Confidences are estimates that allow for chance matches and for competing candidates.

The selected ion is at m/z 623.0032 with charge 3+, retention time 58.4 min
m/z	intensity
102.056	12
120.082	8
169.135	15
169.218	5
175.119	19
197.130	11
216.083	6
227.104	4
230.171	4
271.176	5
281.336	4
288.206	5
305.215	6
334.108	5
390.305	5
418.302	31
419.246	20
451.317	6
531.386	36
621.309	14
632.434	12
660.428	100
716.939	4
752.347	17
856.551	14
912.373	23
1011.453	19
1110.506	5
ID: [+304.2071]-LLEPVVC[+57.0215]MSDMLR
Confidence: 99%
Not ruled out: nothing close
Mods: a TMTpro tag on the N-terminus and carbamidomethylation on C7; Error: +7.5 ppm; Bond coverage: 11 of 12; Source protein: Vacuolar protein sorting-associated protein 4A (Vps4a, Q8VEJ9); Position in protein: 397-409; Order not fixed by the main ion series: S9-D10
Fragment assignments:
y1	175.119
y2	288.206
y3	419.246
y5	621.309
y6	752.347
y7	912.373
y8	1011.453
y9	1110.506
b1	418.302
b2	531.386
b3	660.428
b5	856.551
y2-NH3	271.176
a1	390.305
a3	632.434
internal PV-CO	169.135
internal PV	197.130
internal EP	227.104
internal MSD	334.108
Imm-E	102.056
whole tag	305.215

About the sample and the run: Sample species: Mus musculus. The protease here was trypsin. Acquisition was done on Orbitrap Fusion Lumos.